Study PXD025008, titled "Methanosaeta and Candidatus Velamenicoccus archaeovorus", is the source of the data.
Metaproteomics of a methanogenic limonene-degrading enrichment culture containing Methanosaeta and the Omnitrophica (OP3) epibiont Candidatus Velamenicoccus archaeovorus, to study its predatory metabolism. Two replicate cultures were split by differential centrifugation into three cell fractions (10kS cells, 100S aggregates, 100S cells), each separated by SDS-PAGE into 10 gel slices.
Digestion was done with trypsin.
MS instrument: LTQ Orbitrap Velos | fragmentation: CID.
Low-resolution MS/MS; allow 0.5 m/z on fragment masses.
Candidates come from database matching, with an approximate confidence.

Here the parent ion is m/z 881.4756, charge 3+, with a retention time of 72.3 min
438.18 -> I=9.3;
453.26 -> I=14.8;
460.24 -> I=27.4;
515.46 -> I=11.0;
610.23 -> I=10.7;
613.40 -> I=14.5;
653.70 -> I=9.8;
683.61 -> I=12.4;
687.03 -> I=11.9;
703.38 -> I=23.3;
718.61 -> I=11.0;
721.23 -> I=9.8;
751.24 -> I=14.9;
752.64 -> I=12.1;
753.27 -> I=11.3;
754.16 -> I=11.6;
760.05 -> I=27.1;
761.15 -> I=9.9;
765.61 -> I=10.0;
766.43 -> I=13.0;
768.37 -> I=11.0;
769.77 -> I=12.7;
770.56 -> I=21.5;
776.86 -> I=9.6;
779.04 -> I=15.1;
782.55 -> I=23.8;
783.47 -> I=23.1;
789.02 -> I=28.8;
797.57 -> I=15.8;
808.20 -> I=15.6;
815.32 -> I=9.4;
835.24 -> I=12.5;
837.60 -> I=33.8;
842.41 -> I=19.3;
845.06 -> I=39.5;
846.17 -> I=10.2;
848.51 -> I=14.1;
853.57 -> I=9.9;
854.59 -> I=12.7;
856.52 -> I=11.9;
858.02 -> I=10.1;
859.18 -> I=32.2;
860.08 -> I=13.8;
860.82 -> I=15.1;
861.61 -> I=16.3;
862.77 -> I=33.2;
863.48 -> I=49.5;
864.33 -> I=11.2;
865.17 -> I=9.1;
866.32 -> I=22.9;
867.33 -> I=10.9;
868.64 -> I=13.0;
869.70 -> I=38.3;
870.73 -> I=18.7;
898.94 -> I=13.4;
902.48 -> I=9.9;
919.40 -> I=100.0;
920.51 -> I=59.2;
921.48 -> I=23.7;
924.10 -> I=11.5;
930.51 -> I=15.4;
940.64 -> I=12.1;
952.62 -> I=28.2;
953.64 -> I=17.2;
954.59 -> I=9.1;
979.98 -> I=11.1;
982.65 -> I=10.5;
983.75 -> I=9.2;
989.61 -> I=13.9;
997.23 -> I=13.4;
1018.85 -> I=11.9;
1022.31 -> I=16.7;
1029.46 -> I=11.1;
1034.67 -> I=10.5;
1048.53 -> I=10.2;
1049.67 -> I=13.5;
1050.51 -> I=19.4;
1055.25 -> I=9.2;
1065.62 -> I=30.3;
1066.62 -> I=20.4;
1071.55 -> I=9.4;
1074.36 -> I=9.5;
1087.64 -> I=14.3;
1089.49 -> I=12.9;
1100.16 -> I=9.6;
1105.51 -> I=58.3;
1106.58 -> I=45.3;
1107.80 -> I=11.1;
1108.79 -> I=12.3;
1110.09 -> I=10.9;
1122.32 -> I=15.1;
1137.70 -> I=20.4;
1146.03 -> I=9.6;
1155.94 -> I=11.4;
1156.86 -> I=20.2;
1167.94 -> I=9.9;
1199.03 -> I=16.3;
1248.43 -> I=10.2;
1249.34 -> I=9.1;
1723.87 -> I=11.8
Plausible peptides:
1. LAQIGEAVGIIAAQSIGEPGTQ[+0.9840]LTM[+15.9949]R via the M+1 peak 40%
2. LAQIGEAVGIIAAQ[+0.9840]SIGEPGTQLTM[+15.9949]R via the M+1 peak 25%
3. LAQIGEAVGIIAAQSIGEPGTQLTM[+15.9949]R via the M+2 peak 15%
4. LAQ[+0.9840]IGEAVGIIAAQSIGEPGTQLTM[+15.9949]R via the M+1 peak 5%
A deamidated peptide is hard to tell from a heavier isotope of the unmodified one.
Labelled peaks (top candidate): {"766.43": "y6", "782.55": "b8", "789.02": "y15++", "861.61": "b18++", "920.51": "y8", "921.48": "y8 isotope", "930.51": "y18++", "952.62": "b10", "953.64": "b10 isotope", "1049.67": "y9", "1065.62": "b11", "1066.62": "b11 isotope", "1106.58": "y10", "1108.79": "y22++", "1110.09": "b23++"}